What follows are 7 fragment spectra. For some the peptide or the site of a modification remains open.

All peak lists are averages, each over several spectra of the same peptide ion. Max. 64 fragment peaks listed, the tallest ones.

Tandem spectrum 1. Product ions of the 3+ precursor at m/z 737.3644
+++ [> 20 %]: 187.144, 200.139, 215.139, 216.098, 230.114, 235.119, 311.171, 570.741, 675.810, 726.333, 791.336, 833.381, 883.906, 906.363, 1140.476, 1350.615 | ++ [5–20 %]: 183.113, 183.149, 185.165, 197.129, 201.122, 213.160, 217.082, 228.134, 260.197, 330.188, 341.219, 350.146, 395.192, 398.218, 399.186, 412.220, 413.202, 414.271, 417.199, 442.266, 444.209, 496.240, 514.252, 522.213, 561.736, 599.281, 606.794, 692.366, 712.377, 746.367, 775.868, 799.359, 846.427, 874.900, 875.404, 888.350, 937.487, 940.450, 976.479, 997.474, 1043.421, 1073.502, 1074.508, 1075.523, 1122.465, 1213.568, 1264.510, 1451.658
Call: ITNITDVTPIPHNGC[+57.0215]R[+79.9663]PPK 0.60 or VLESAIANAEHNDGADIDDLK 0.05
Interpreted peaks, assuming the first: 187.14 [a2] | 197.13 [b2-H2O] | 215.14 [b2] | 311.17 [b3-H2O] | 341.22 [y3] | 414.27 [a4] | 442.27 [b4] | 937.49 [b9-H2O]

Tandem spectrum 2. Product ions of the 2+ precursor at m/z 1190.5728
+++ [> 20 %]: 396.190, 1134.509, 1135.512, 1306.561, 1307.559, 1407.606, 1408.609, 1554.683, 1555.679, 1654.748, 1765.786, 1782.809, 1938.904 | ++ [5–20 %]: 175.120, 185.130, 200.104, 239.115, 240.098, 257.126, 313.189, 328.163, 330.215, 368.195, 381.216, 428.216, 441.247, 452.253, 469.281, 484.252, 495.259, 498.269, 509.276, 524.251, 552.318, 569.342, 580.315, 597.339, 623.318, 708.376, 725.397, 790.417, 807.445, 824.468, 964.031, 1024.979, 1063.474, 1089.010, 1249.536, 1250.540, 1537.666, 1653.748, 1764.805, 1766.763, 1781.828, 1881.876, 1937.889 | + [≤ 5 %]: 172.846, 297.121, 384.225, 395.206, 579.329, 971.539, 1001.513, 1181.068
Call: LAQQGVQVFTGDACDASVVAAACR 0.90
Matched intensity: 14%
Backbone bonds with an ion: 9 of 23
Interpreted peaks: 175.12 [y1] | 185.13 [b2] | 313.19 [b3] | 441.25 [b4] | 498.27 [b5] | 569.34 [a6] | 579.33 [b6-H2O] | 580.32 [b6-NH3] | 597.34 [b6] | 708.38 [b7-NH3] | 725.40 [b7] | 807.45 [b8-NH3] | 824.47 [b8] | 971.54 [b9]

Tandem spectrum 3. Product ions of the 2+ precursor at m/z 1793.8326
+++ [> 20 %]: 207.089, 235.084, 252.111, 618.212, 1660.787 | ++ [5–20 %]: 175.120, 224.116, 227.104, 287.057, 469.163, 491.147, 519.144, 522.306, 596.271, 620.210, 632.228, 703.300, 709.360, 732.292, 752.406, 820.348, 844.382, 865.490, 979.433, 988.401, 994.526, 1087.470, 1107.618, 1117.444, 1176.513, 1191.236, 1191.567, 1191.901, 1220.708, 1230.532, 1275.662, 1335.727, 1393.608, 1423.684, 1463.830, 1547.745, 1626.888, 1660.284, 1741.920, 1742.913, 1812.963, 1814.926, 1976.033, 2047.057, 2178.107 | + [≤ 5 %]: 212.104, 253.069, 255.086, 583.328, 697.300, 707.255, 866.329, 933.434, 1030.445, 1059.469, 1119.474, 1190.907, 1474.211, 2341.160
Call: HNPEFTMMELYM[+15.9949]AYADYKDLIELTESLFR 0.98
Matched intensity: 45%
Backbone bonds with an ion: 19 of 28
Interpreted peaks: 175.12 [y1] | 212.10 [NP internal] | 224.12 [a2] | 227.10 [PE internal] | 235.08 [b2-NH3] | 252.11 [b2] | 522.31 [y4] | 752.41 [y6] | 865.49 [y7] | 988.40 [b8] | 994.53 [y8] | 1107.62 [y9] | 1117.44 [b9] | 1220.71 [y10] | 1230.53 [b10] | 1335.73 [y11] | 1393.61 [b11] | 1463.83 [y12] | 1626.89 [y13] | 1741.92 [y14] | 1742.91 [y14 13C] | 1812.96 [y15] | 1976.03 [y16] | 2047.06 [y17]

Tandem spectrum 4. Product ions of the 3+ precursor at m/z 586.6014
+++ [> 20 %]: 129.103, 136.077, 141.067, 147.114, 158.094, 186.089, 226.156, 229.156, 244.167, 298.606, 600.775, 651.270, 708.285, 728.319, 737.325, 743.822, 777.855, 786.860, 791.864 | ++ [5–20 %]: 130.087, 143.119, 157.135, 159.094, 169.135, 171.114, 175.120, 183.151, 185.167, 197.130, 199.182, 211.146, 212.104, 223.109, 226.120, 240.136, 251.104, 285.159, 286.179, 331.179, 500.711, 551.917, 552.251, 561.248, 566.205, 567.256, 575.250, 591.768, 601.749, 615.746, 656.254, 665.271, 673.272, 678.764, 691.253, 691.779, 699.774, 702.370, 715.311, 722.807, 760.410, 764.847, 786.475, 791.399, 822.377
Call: NAVGTDLYQWDNVPK + a potassium ion in place of a proton (+37.956 Da) (site open) 0.90
Interpreted peaks: 129.10 [y1-H2O] | 130.09 [y1-NH3] | 136.08 [imm(Y)] | 147.11 [y1] | 158.09 [a2] | 159.09 [imm(W)] | 186.09 [b2] | 226.16 [y2-H2O] | 244.17 [y2] | 285.16 [b3] | 728.32 [y12-H2O²⁺] | 737.33 [y12²⁺] | 777.86 [y13-H2O²⁺] | 786.86 [y13²⁺] | 822.38 [y14²⁺]

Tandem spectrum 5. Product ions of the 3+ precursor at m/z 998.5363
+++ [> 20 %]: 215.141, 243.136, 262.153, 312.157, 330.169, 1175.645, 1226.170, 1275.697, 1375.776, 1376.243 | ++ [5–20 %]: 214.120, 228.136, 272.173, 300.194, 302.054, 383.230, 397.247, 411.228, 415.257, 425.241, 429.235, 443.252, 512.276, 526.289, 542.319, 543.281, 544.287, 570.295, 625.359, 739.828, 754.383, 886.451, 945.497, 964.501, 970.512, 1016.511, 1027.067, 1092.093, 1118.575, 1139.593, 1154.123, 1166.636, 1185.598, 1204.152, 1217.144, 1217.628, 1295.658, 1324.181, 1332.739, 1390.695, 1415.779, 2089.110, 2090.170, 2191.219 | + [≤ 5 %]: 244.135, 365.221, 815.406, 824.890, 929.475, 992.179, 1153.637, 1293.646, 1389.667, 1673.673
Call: IESLVTPAELALR[+0.9840]YPVTPGVATHVTDSR 0.90
Matched intensity: 41%
Backbone bonds with an ion: 9 of 27
Interpreted peaks: 215.14 [a2] | 228.14 [GVA internal] | 243.14 [b2] | 244.14 [b2 13C] | 262.15 [y2] | 300.19 [SLV internal] | 312.16 [b3-H2O] | 330.17 [b3] | 411.23 [PAEL internal] | 415.26 [a4] | 425.24 [b4-H2O] | 429.24 [ESLV internal] | 443.25 [b4] | 542.32 [b5] | 570.30 [y11²⁺] | 625.36 [b6-H2O] | 815.41 [y7] | 886.45 [y8] | 1092.09 [y20²⁺] | 1118.58 [y21-H2O²⁺] | 1139.59 [y11] | 1217.63 [y23-H2O²⁺] | 1332.74 [y25²⁺] | 1376.24 [y26²⁺] | 2090.17 [b20-H2O]

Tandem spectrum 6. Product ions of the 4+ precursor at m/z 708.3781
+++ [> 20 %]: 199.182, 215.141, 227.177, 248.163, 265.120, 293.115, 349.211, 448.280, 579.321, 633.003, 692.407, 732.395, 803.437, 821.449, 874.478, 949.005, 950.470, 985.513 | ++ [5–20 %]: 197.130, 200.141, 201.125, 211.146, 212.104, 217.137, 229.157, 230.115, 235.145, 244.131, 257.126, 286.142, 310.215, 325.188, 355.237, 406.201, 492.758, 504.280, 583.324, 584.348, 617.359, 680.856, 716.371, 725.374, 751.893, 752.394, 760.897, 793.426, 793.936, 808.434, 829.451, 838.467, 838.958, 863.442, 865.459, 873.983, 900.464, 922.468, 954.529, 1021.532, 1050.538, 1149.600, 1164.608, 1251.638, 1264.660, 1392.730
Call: LLQGATLQ[+0.9840]EALEHVTAAVYEIMVTTK 0.98
Matched intensity: 57%
Backbone bonds with an ion: 13 of 25
Interpreted peaks: 197.13 [TL-H2O internal] | 199.18 [a2] | 201.13 [VT internal] | 212.10 [GAT-H2O internal] | 215.14 [TL internal] | 227.18 [b2] | 230.12 [GAT internal] | 244.13 [TAA internal] | 248.16 [y2] | 257.13 [QGA internal] | 265.12 [YE-CO internal] | 293.12 [YE internal] | 349.21 [y3] | 355.24 [b3] | 406.20 [YEI internal] | 448.28 [y4] | 492.76 [y8²⁺] | 579.32 [y5] | 584.35 [b6] | 692.41 [y6] | 803.44 [b15²⁺] | 821.45 [y7] | 838.96 [b16²⁺] | 865.46 [b17-H2O²⁺] | 874.48 [b17²⁺]

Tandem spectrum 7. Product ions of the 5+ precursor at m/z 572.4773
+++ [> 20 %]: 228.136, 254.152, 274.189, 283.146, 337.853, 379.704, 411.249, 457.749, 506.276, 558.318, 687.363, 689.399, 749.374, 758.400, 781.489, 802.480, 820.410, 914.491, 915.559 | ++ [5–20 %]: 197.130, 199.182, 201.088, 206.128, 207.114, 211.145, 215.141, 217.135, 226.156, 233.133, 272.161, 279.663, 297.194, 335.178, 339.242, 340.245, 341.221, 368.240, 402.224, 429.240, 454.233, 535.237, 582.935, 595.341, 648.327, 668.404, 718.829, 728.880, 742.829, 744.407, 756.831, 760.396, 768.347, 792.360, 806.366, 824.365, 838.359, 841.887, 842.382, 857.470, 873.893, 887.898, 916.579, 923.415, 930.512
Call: YFCDPVMGHPEKGCIVAPGVAEFHVR 0.90
Matched intensity: 59%
Backbone bonds with an ion: 8 of 25
Interpreted peaks: 197.13 [PV internal] | 201.09 [AE internal] | 206.13 [y3²⁺] | 228.14 [GVA internal] | 254.15 [PGV internal] | 274.19 [y2] | 279.66 [y4²⁺] | 283.15 [a2] | 335.18 [y5-H2O²⁺] | 337.85 [y9³⁺] | 379.70 [y6²⁺] | 402.22 [KGCI internal] | 411.25 [y3] | 429.24 [y7²⁺] | 454.23 [PGVAE internal] | 457.75 [y8²⁺] | 506.28 [y9²⁺] | 558.32 [y4] | 687.36 [y5] | 758.40 [y6] | 857.47 [y7] | 914.49 [y8]

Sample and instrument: Sample from Escherichia coli. Fragmentation | HCD.